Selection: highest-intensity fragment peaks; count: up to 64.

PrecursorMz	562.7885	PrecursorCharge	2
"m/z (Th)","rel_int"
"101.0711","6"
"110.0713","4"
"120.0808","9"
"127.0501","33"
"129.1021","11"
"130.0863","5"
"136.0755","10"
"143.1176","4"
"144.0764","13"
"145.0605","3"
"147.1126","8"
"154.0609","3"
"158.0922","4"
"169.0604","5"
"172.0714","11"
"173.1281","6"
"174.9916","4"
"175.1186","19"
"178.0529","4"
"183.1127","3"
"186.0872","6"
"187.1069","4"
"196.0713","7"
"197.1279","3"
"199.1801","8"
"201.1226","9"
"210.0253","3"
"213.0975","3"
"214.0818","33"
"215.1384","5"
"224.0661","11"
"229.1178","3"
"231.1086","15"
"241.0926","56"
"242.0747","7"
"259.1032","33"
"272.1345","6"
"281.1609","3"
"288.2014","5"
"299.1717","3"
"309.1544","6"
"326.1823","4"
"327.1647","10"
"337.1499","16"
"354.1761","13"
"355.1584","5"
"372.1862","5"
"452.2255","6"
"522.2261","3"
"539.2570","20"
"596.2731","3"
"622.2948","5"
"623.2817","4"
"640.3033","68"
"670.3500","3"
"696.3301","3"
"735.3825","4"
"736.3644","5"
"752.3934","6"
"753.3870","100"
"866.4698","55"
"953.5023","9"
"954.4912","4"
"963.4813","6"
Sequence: (cam)-NSIITSYNR (0.90)
Elemental formula: C47H77N15O17 | Precursor error: +0.2 ppm | Cleavages seen: 7 of 8 | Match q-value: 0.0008 | Protein's organism: Dictyostelium discoideum | Neutral mass: 1123.562 Da
Peaks accounted for:
m/z 136.0755: imm Y
m/z 144.0764: a1
m/z 158.0922: y1-NH3
m/z 172.0714: b1
m/z 173.1281: internal-SI-CO
m/z 175.1186: y1
m/z 183.1127: internal-SI-H2O
m/z 197.1279: internal-IT-H2O
m/z 201.1226: internal-SI
m/z 215.1384: internal-IT
m/z 231.1086: a2
m/z 241.0926: b2-H2O
m/z 242.0747: b2-NH3
m/z 259.1032: b2
m/z 272.1345: y2-NH3
m/z 354.1761: b3-H2O
m/z 355.1584: b3-NH3
m/z 372.1862: b3
m/z 452.2255: y3
m/z 522.2261: y4-NH3
m/z 539.2570: y4
m/z 622.2948: y5-H2O
m/z 623.2817: y5-NH3
m/z 640.3033: y5
m/z 735.3825: y6-H2O
m/z 736.3644: y6-NH3
m/z 753.3870: y6
m/z 866.4698: y7
m/z 953.5023: y8

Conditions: Organisms in this study: Dictyostelium discoideum and Salmonella enterica subsp. enterica serovar Typhimurium str. 14028S. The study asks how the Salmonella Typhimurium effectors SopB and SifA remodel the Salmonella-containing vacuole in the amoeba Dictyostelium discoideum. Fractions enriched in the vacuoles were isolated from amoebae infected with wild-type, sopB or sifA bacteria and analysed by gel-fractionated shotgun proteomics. Vacuole-enriched fractions run on NuPAGE 4-12% gel, each lane cut into 10 slices, reduced, alkylated, in-gel trypsin digestion, C18 desalting; nano-LC (EASY-nLC 1000, 15 cm C18, 30 min gradient) on Q Exactive Plus, DDA top-10 HCD. Experimental condition: fraction: gel slice 4. Proteins were digested with trypsin. The peptide ions were fragmented by HCD.